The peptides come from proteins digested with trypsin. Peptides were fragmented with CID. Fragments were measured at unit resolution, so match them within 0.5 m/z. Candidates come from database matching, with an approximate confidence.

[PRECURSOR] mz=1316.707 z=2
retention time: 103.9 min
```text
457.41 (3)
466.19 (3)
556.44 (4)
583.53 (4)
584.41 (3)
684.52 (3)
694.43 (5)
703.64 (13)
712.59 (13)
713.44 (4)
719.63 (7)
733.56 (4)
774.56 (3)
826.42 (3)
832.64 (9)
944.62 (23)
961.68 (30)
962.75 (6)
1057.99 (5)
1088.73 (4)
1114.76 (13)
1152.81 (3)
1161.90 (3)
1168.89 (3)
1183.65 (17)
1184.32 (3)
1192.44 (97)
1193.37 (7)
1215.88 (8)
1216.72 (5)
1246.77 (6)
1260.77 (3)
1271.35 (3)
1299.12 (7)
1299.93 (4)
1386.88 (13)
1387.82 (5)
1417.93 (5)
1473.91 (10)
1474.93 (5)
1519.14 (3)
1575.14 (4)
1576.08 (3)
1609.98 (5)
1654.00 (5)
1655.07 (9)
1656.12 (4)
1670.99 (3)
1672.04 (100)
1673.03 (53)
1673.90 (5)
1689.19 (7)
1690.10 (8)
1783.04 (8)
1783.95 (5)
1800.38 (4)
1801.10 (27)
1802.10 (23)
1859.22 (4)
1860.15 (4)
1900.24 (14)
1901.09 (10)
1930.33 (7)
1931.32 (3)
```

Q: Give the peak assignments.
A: y4 457.41 | y5 +V 556.44 | y6 +F 703.64 | y7 +A 774.56 | y11 1114.76 | y12 +T 1215.88 | y14 +GN 1386.88 | y15 +S 1473.91 | y17 +PT 1672.04 | y18 +E 1801.10 | y19 +V 1900.24 | y24++ 1192.44 | b7 733.56 | b8 +V 832.64 | b9 +E 961.68 | b12 +PTS 1246.77 | b14 +GN 1417.93 | b17 +TGI 1689.19 | b19 +GL 1859.22 | b20 +A 1930.33 | y17-H2O 1654.00 | y17-NH3 1655.07 | y18-H2O 1783.04 | b17-H2O 1670.99 | y9 or b9-NH3 944.62 | b9 isotope 962.75 | y12 isotope 1216.72 | y14 isotope 1387.82 | y15 isotope 1474.93 | y17-NH3 isotope 1656.12 | y17 isotope 1673.03 | b17 isotope 1690.10 | y18 isotope 1802.10 | b19 isotope 1860.15 | y19 isotope 1901.09 | b20 isotope 1931.32

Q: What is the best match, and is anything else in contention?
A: {"IK[+8.0142]PGDTIVEPTSGNTGIGLAFVC[+57.0215]AAK[+8.0142]": "99%"}